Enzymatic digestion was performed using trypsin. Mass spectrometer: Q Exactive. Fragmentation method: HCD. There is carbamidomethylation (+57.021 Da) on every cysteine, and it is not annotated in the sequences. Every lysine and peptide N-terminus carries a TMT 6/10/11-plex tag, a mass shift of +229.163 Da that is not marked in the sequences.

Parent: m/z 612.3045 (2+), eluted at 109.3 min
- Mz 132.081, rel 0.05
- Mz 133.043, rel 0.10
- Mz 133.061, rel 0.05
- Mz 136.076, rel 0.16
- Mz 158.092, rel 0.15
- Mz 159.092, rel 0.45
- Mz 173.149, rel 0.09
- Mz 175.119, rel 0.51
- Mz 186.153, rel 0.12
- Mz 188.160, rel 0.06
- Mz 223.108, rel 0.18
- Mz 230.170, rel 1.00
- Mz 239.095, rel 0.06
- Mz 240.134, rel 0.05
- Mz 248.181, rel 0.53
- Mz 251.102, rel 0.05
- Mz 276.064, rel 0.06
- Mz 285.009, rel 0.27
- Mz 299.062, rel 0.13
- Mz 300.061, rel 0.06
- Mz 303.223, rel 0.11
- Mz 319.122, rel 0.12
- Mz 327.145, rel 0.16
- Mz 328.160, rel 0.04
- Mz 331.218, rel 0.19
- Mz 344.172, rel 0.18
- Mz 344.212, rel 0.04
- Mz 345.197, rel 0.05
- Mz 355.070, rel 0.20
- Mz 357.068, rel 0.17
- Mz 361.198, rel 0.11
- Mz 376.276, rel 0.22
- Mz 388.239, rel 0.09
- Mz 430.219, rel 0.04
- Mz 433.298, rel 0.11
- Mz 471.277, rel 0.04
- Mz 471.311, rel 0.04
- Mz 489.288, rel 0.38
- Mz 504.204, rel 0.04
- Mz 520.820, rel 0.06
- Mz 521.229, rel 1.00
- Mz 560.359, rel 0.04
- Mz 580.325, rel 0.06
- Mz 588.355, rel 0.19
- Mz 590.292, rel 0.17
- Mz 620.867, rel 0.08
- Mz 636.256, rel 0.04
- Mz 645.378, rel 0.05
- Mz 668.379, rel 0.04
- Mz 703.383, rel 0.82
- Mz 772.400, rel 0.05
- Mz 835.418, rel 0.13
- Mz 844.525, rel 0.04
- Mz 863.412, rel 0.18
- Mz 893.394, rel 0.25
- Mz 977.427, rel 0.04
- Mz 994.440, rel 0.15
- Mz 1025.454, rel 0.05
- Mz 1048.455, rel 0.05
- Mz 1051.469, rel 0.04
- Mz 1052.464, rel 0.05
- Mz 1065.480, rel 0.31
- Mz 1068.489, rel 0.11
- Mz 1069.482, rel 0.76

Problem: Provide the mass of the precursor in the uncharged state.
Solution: Taking the proton mass 1.00728 off the m/z and then multiplying by 2 gives 1222.594 Da.

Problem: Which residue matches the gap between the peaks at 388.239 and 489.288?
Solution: The separation is 101.049, consistent with threonine (T) at residue mass 101.048.

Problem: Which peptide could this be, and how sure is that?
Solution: TGTVDCWR
Match probability: 99%

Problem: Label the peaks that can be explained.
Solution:
133.04  imm. C(cam)
158.09  y1-17
159.09  imm. W
175.12  y1
230.17  tag ion
276.06  internal DC
303.22  a1
331.22  b1
344.17  y2-17
361.20  y2
388.24  b2
471.28  b3-18
489.29  b3
504.20  y3-17
521.23  y3
560.36  a4
588.36  b4
636.26  y4
703.38  b5
835.42  a6
863.41  b6
893.39  y7

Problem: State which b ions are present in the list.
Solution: b1, b2, b3, b4, b5 and b6.

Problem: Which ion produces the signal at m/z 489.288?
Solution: The annotation at m/z 489.288 is b3, which stands for the first 3 residues (TGT), charge 1+.